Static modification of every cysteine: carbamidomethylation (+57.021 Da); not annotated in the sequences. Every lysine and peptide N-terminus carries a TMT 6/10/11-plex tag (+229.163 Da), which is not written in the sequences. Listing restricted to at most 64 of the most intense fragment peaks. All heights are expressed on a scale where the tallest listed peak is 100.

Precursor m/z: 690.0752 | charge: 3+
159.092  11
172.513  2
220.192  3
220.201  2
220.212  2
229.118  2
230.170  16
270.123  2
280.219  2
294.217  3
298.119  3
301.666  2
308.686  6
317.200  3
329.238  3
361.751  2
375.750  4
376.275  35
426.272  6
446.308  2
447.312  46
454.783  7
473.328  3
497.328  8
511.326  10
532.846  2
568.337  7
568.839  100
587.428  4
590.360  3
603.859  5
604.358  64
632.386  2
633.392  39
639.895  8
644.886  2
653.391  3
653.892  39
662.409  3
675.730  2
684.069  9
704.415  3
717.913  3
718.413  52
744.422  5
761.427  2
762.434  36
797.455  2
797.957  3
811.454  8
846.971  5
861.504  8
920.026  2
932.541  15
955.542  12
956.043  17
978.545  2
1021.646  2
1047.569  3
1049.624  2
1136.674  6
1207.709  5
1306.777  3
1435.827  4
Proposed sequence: KYTGLDAVEWAK
Match confidence: near certain, 99%
Mods: only the fixed ones
Error: +3.1 ppm
Organism: Oceanidesulfovibrio marinus
Measured neutral mass: 2067.204 Da
Stretches of unproven order: none
Assigned peaks: 568.839 -> b6²⁺; 604.358 -> b7²⁺; 718.413 -> b9²⁺; 447.312 -> y2; 633.392 -> y3; 653.892 -> b8²⁺; 762.434 -> y4; 376.275 -> y1; 230.170 -> cleaved tag; 932.541 -> y6; 159.092 -> immonium W; 511.326 -> b5²⁺; 684.069 -> prec-H2O³⁺; 861.504 -> y5; 811.454 -> b10²⁺; 454.783 -> b4²⁺; 1136.674 -> b6; 426.272 -> b3²⁺; 308.686 -> y3-NH3²⁺; 1207.709 -> b7; 744.422 -> y4-H2O; 846.971 -> b11²⁺; 587.428 -> b1; 375.750 -> b2²⁺; 1435.827 -> b9; 1047.569 -> y7; 317.200 -> y3²⁺; 1306.777 -> b8; 294.217 -> b1²⁺; 229.118 -> int. LD; 644.886 -> b8-H2O²⁺; 1021.646 -> b5

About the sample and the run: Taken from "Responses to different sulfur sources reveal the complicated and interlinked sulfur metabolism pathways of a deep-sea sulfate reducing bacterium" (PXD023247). Origin (species): Oceanidesulfovibrio marinus. Recorded for this sample: run type: fraction series; strain: CS1; material: cells. Protease: trypsin. Instrument: Q Exactive Plus (fragmentation by HCD).